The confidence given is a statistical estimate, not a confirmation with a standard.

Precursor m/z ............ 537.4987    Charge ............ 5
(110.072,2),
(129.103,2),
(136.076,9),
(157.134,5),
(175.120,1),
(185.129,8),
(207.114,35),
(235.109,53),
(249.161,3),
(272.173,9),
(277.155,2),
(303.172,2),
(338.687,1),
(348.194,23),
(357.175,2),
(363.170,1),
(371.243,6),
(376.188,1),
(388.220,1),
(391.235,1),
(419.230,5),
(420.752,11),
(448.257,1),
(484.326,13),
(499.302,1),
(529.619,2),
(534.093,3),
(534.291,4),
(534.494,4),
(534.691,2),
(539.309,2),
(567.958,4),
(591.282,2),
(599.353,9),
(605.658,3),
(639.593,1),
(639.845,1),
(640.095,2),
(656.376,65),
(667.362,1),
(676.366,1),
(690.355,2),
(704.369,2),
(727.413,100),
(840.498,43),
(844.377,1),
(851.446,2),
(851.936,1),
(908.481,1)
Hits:
#1 KIDKAEALIDWTRPAAEVHNHIR (probable, 90%)
Mods: none
Monoisotopic mass: 2682.4354 Da
Explained intensity: 7%
Backbone bonds with an ion: 7 of 22
Measured neutral mass: 2682.457 Da
Residues the ladder does not order: K1-L8, W11-E17, N20-I22
Matched peaks:
(110.072,2) immonium H,
(129.103,2) unknown,
(136.076,9) unknown,
(157.134,5) unknown,
(175.120,1) y1,
(185.129,8) unknown,
(207.114,35) unknown,
(235.109,53) unknown,
(249.161,3) unknown,
(272.173,9) unknown,
(277.155,2) unknown,
(303.172,2) unknown,
(338.687,1) y5(2+),
(348.194,23) unknown,
(357.175,2) unknown,
(363.170,1) unknown,
(371.243,6) unknown,
(376.188,1) unknown,
(388.220,1) y6(2+),
(391.235,1) unknown,
(419.230,5) unknown,
(420.752,11) unknown,
(448.257,1) unknown,
(484.326,13) unknown,
(499.302,1) unknown,
(529.619,2) y13(3+),
(534.093,3) p-NH3(5+),
(534.291,4) p-NH3(5+) iso1,
(534.494,4) p-NH3(5+) iso2,
(534.691,2) p-NH3(5+) iso3,
(539.309,2) y4,
(567.958,4) y14(3+),
(591.282,2) unknown,
(599.353,9) unknown,
(605.658,3) y15(3+),
(639.593,1) unknown,
(639.845,1) unknown,
(640.095,2) unknown,
(656.376,65) unknown,
(667.362,1) unknown,
(676.366,1) y5,
(690.355,2) unknown,
(704.369,2) unknown,
(727.413,100) unknown,
(840.498,43) unknown,
(844.377,1) unknown,
(851.446,2) y14(2+),
(851.936,1) unknown,
(908.481,1) unknown
Probable second peptide in the scan: AYIAGDIVPR (2+), giving b2 235.11, y2 272.17, b3 348.19, y3 371.24, b4 419.23, y4 484.33, b6 591.28, y5 599.35, y6 656.38, b7 704.37, y7 727.41, y8 840.50

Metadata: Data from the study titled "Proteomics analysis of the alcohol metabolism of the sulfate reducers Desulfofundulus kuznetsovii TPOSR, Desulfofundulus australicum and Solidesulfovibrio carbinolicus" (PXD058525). The sample: material: cells; genotype: wild type; treatment: electron donor: methanol; dose: 20 mM; medium: sulfate basal medium with cobalt and vitamin B12; time: mid-exponential phase. Digestion was done with trypsin. The instrument was Orbitrap Exploris 480, and the fragmentation method was HCD.